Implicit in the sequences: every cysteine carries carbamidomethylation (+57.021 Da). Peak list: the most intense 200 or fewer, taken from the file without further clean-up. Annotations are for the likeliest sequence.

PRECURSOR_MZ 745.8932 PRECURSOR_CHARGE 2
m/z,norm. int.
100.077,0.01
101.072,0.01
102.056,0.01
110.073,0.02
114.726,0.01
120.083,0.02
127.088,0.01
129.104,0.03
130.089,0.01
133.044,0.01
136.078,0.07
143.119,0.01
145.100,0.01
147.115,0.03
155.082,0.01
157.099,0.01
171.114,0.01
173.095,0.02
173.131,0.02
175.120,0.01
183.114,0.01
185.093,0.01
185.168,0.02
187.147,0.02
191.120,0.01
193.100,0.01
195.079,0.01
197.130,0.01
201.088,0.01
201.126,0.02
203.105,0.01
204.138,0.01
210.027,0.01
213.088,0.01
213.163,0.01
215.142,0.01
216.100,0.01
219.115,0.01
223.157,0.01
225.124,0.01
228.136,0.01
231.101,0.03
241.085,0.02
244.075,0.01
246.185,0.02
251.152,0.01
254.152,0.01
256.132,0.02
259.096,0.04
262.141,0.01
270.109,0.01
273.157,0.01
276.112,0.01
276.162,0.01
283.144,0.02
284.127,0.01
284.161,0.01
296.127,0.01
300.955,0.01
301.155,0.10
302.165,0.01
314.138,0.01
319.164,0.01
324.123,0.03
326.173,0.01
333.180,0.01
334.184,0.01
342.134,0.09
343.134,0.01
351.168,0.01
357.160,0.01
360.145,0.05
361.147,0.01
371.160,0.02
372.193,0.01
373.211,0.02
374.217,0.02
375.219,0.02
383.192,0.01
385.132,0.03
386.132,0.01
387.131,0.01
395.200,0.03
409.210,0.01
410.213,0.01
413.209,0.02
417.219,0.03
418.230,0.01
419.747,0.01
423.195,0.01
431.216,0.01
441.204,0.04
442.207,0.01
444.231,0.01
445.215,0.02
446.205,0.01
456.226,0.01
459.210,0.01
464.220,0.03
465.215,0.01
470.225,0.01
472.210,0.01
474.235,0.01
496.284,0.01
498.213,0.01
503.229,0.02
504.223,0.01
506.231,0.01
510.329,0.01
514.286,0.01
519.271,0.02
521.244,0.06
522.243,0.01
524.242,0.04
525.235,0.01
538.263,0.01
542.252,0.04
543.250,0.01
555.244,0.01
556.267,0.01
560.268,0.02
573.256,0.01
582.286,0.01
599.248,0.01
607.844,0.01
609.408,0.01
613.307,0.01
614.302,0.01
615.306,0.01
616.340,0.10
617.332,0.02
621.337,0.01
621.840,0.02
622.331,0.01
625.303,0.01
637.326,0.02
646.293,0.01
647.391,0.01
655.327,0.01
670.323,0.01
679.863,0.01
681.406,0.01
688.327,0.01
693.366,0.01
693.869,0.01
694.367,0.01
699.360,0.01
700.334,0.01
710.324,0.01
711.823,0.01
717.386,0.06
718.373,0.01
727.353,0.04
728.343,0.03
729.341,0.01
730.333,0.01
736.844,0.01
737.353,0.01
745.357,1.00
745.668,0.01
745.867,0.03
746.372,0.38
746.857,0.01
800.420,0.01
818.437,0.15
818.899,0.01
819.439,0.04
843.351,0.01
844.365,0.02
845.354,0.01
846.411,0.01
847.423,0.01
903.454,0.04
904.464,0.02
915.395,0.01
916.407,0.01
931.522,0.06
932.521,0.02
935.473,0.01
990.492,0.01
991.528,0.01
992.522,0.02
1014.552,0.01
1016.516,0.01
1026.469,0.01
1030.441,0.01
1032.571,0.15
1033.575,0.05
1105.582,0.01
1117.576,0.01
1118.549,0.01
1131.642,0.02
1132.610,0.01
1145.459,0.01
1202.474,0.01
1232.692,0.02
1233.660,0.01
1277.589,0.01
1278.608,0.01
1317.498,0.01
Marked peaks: 147.115 = y1; 246.185 = y2; 418.230 = y4; 616.340 = y6; 717.386 = y7; 818.437 = y8; 931.522 = y9; 1032.571 = y10; 1131.642 = y11; 1232.692 = y12; 259.096 = b2; 360.145 = b3; 459.210 = b4; 560.268 = b5; 129.104 = y1-H2O; 130.089 = y1-NH3; 800.420 = y8-H2O; 1014.552 = y10-H2O; 607.844 = y12-H2O 2+; 241.085 = b2-H2O; 342.134 = b3-H2O; 441.204 = b4-H2O; 542.252 = b5-H2O; 102.056 = a1; 231.101 = a2; 173.131 = int TV-CO; 183.114 = int TV-H2O; 185.093 = int TT-H2O; 187.147 = int TI-CO; 197.130 = int TI-H2O; 201.126 = int TV; 203.105 = int TT; 215.142 = int TI; 256.132 = int PTG; 371.160 = int PTGD; 343.134 = b3-H2O isotope; 361.147 = b3 isotope; 442.207 = b4-H2O isotope; 819.439 = y8 isotope; 932.521 = y9 isotope; 1033.575 = y10 isotope
Hits:
1. EETVTITTPTGDVK	0.99
Elemental formula: C63H107N15O26
Calculated mass: 1489.7512 Da
Error: +13.9 ppm
Cleavages seen: 10 of 13
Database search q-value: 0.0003
Measured neutral mass: 1489.772 Da
Order not fixed by the main ion series: P9-T10, G11-D12

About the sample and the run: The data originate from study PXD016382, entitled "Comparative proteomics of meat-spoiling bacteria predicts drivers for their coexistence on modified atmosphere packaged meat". The sample: material: bacterial cells; medium: meat simulation medium; time: exponential growth phase. Enzymatic digestion was performed using trypsin. Acquisition details: instrument Q Exactive HF-X, fragmentation HCD.